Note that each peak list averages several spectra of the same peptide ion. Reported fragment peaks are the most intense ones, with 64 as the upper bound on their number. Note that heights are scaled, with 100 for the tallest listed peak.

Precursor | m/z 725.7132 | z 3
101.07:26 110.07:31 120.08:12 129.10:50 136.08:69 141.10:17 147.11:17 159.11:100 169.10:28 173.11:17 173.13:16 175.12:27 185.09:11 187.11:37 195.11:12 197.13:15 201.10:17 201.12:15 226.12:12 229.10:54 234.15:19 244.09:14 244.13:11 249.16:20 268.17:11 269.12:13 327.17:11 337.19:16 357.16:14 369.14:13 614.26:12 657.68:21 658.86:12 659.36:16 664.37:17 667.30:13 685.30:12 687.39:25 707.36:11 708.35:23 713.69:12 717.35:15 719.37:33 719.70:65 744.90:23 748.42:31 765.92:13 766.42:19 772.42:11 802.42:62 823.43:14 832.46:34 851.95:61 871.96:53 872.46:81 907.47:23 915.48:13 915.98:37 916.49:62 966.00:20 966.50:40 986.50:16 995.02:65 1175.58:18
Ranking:
1. SVGTQVDDGTLEVRVNSALSK (99%)
Modifications: none
Theoretical neutral mass: 2174.1179 Da
Source protein: Outer membrane lipoprotein DolP (dolP, P64596)
Residues the ladder does not order: S1-V2, G9-L19
Annotation: 101.07 is immonium Q; 129.10 is y1-H2O; 147.11 is y1; 159.11 is a2; 169.10 is b2-H2O; 187.11 is b2; 201.12 is y4-NH3^2; 226.12 is b3-H2O; 234.15 is y2; 244.13 is b3; 327.17 is b4-H2O; 687.39 is y13^2; 744.90 is y14^2; 802.42 is y15^2; 851.95 is y16^2; 907.47 is y17-NH3^2; 915.98 is y17^2; 916.49 is y17^2 iso1; 966.50 is y18^2; 986.50 is y19-NH3^2; 995.02 is y19^2

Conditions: The analysed material came from Escherichia coli. Fragmentation = HCD.